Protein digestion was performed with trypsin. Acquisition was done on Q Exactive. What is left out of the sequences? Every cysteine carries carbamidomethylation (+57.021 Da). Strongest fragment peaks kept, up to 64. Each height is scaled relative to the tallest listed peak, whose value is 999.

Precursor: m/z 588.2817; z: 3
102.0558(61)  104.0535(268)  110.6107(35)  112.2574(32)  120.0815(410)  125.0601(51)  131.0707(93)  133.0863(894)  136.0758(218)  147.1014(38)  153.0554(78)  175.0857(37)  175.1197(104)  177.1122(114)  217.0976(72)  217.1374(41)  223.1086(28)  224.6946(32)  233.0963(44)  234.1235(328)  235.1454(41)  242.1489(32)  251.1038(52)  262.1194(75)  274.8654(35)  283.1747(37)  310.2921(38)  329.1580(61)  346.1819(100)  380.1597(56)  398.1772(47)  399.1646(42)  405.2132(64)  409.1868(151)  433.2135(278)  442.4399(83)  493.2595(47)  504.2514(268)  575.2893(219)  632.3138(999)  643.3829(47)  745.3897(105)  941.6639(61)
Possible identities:
  NFFSYVEMLGAASGNR	very strong, 99%
Modifications: none | Elemental formula: C78H115N21O24S | Explained intensity: 63% | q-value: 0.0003 | Protein: Fe/B12 periplasmic-binding domain-containing protein (HMPREF9195_00869, A0AA87TGX8) | Location: 149-164 | Neutral mass: 1761.823 Da
Fragment matches: 102.0558 -> Imm-E, 104.0535 -> Imm-M, 120.0815 -> Imm-F, 136.0758 -> Imm-Y, 175.1197 -> y1, 223.1086 -> int(SY-CO), 234.1235 -> a2, 242.1489 -> int(LGA), 251.1038 -> int(SY), 262.1194 -> b2, 329.1580 -> y3-NH3, 346.1819 -> y3, 409.1868 -> b3, 433.2135 -> y4, 504.2514 -> y5, 575.2893 -> y6, 632.3138 -> y7, 745.3897 -> y8